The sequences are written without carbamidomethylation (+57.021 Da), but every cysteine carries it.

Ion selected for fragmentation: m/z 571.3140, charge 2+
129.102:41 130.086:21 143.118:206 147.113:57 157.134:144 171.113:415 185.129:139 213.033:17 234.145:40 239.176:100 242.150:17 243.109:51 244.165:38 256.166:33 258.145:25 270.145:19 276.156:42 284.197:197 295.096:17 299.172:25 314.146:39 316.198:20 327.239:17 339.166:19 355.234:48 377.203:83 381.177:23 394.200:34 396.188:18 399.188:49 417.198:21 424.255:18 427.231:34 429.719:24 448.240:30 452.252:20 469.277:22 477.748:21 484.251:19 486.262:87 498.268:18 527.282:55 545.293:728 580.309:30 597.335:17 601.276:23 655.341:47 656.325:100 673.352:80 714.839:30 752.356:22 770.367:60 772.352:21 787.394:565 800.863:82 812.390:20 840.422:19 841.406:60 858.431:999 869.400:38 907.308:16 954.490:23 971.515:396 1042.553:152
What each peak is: 147.113: y(1) | 276.156: y(2) | 377.203: y(3) | 448.240: y(4) | 545.293: y(5) | 673.352: y(6) | 787.394: y(7) | 394.200: y(7)^2+ | 858.431: y(8) | 429.719: y(8)^2+ | 971.515: y(9) | 486.262: y(9)^2+ | 1042.553: y(10) | 171.113: b(2) | 284.197: b(3) | 355.234: b(4) | 469.277: b(5) | 597.335: b(6) | 129.102: y(1)-H2O | 130.086: y(1)-NH3 | 258.145: y(2)-H2O | 527.282: y(5)-H2O | 655.341: y(6)-H2O | 656.325: y(6)-NH3 | 770.367: y(7)-NH3 | 840.422: y(8)-H2O | 841.406: y(8)-NH3 | 954.490: y(9)-NH3 | 477.748: y(9)-NH3^2+ | 452.252: b(5)-NH3 | 580.309: b(6)-NH3 | 143.118: a(2) | 327.239: a(4) | 157.134: int(AI-CO) | 185.129: int(AI) | 243.109: int(NQ) | 256.166: int(AIA) | 270.145: int(PAT) | 299.172: int(IAN) | 314.146: int(ANQ) | 399.188: int(PATE) | 427.231: int(IANQ)
Candidates: {"VAIANQPATEK": 0.99}
Modifications: none
Precursor error: -0.4 ppm
Matched intensity: 89%
Bonds covered: 10 of 10
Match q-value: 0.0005
Observed mass: 1140.613 Da
Stretches of unproven order: none

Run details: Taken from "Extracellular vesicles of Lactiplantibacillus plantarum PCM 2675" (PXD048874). Recorded for this sample: organism: Lactiplantibacillus plantarum; strain: PCM 2675; material: extracellular vesicles; medium: MRS agar. The proteins had been digested by trypsin. Data acquired on Q Exactive HF.